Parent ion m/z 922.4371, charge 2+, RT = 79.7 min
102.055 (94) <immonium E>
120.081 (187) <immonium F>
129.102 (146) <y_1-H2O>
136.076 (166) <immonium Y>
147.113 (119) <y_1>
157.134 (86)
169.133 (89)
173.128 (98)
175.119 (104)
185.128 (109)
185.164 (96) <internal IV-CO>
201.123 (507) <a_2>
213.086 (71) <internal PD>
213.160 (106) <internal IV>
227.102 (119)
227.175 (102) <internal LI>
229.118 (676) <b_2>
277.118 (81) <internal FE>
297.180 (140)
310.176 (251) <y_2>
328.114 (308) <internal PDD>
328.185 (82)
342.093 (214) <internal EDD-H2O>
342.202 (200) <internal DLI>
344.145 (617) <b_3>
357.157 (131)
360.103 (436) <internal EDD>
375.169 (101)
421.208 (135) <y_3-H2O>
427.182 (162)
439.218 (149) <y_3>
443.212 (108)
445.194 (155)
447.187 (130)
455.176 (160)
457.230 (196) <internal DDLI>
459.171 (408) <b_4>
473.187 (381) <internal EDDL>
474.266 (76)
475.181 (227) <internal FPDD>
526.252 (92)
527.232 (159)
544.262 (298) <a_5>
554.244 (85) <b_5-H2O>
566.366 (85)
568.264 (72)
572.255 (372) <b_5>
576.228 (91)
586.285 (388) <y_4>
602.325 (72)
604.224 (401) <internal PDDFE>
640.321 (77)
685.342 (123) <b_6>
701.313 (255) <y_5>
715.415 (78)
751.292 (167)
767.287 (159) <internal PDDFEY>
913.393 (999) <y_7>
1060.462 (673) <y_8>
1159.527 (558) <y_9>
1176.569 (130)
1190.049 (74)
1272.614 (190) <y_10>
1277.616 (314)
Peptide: VEDDLIVFPDDFEYK [99%]
Modifications: none; Chemical formula: C86H122N16O29; Calculated monoisotopic mass: 1842.8564 Da; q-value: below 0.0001; Protein match: Proteasomal ubiquitin receptor ADRM1 homolog (Rpn13, Q7K2G1); Position in protein: 63-77; Neutral mass: 1842.860 Da; Order not fixed by the main ion series: V1-E2, P9-D10

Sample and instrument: The sample comes from Drosophila melanogaster. The protease here was trypsin. Instrument: Q Exactive, HCD.